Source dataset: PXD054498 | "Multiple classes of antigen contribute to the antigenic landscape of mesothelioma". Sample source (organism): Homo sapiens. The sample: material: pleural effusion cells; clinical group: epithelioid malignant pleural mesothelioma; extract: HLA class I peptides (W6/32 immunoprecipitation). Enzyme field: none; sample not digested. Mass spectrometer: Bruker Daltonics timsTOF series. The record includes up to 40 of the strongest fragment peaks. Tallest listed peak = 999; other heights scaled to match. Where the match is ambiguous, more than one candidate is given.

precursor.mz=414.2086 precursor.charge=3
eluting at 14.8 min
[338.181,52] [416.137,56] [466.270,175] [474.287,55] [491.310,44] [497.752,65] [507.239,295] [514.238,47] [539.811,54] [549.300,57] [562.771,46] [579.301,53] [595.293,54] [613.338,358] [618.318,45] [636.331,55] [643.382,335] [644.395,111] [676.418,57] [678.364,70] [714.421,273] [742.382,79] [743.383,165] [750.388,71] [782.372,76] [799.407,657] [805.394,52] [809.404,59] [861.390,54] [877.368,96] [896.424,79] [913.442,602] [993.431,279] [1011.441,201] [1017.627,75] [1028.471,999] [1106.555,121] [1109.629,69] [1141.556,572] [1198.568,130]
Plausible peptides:
1. VLDNGEFKRY (prob. 0.99)
Modified residues: none
Theoretical neutral mass: 1239.6248 Da
Error: -16.8 ppm
Intensity explained: 58%
Bond coverage: 8 of 9
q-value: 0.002
Species: Homo sapiens
Observed mass: 1239.604 Da
Residues the ladder does not order: R9-Y10
Assignments:
338.181	y2
416.137	int(DNGE)
466.270	y3
562.771	y9-17^2
613.338	y4
742.382	y5
782.372	y6-17
799.407	y6
896.424	y7-17
913.442	y7
1011.441	y8-17
1028.471	y8
1141.556	y9